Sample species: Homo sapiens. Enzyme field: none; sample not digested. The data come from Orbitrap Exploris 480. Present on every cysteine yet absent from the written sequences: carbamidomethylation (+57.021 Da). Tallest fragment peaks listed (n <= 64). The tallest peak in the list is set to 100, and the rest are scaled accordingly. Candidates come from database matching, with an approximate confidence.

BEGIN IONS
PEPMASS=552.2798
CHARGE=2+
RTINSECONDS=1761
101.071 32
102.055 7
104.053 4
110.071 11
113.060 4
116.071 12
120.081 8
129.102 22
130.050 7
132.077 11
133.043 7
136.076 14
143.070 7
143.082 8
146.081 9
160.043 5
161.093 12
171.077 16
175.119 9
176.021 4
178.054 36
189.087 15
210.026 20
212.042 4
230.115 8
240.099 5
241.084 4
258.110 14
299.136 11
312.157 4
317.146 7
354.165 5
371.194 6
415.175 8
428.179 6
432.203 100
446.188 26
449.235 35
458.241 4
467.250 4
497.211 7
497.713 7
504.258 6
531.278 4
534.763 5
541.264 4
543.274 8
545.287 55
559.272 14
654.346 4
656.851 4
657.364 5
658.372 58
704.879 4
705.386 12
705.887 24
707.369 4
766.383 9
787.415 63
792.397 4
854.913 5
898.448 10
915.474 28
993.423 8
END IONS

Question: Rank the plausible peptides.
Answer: STQEIIPCR
Posterior probability: 99%

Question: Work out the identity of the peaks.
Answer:
101.071,immonium Q
102.055,immonium E
133.043,immonium C(cam)
161.093,a2
171.077,b2-H2O
175.119,y1
189.087,b2
230.115,int(TQ)
240.099,int(QE-H2O)
258.110,int(QE)
299.136,b3-H2O
317.146,b3
371.194,int(QEI)
415.175,y3-NH3
428.179,b4-H2O
432.203,y3
446.188,b4
449.235,y7-H2O 2+
458.241,y7 2+
531.278,a5
541.264,b5-H2O
543.274,precursor-H2O 2+
545.287,y4
559.272,b5
654.346,b6-H2O
658.372,y5
787.415,y6
898.448,y7-NH3
915.474,y7

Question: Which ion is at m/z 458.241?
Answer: The signal at m/z 458.241 is annotated y7 2+: the last 7 residues (QEIIPCR), charge 2+.

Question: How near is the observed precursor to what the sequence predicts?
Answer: The m/z should be 552.2793 in theory, so the error is +0.9 ppm.

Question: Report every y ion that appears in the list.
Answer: y1, y3, y4, y5, y6 and y7.